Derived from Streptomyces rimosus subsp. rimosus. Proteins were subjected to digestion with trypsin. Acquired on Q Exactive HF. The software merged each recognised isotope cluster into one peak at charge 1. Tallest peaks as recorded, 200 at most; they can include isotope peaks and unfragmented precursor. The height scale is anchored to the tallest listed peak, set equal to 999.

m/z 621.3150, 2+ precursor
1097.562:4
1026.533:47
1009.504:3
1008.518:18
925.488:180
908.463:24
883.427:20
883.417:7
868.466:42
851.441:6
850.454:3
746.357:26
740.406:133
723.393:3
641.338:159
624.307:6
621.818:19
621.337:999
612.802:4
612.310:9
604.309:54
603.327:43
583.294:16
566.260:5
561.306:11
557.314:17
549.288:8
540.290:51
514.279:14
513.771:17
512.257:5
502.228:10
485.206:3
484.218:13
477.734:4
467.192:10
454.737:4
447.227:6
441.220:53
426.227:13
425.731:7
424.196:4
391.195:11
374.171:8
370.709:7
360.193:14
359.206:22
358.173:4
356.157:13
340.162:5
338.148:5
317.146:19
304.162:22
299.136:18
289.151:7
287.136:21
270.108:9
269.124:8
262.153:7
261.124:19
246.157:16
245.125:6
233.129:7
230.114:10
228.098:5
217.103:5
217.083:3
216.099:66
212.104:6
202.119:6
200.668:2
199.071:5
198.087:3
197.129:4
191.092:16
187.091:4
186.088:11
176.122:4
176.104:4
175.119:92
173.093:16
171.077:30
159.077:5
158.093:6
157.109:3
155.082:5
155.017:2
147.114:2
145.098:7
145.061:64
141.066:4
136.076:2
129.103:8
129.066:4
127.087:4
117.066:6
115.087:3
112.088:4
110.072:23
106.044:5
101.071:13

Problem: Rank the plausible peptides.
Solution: SGATGQVTVHER, 0.99

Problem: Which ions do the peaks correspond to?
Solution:
101.071  imm Q
110.072  imm H
112.088  imm R-NH3
117.066  a2
129.066  GA internal
141.066  TG-H2O internal
145.061  b2
145.098  AT-CO internal
155.082  AT-H2O internal
157.109  y1-H2O
158.093  y1-NH3
159.077  TG internal
173.093  AT internal
175.119  y1
176.122  y1 isotope
186.088  GQ internal
198.087  b3-H2O
212.104  GAT-H2O internal
216.099  b3
217.103  b3 isotope
230.114  GAT internal
287.136  y2-NH3
289.151  a4
299.136  b4-H2O
304.162  y2
317.146  b4
356.157  b5-H2O
358.173  ATGQ internal
370.709  y6^2+
374.171  b5
424.196  y3-NH3
425.731  y7-H2O^2+
426.227  y7-NH3^2+
441.220  y3
454.737  y8-NH3^2+
484.218  b6-H2O
502.228  b6
513.771  y9^2+
540.290  y4
549.288  y10^2+
612.310  parent-H2O^2+
612.802  parent-NH3^2+
624.307  y5-NH3
641.338  y5
740.406  y6
850.454  y7-H2O
851.441  y7-NH3
868.466  y7
908.463  y8-NH3
925.488  y8
1008.518  y9-H2O
1009.504  y9-NH3
1026.533  y9
1097.562  y10

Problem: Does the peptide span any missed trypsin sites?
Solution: Missed sites: 0.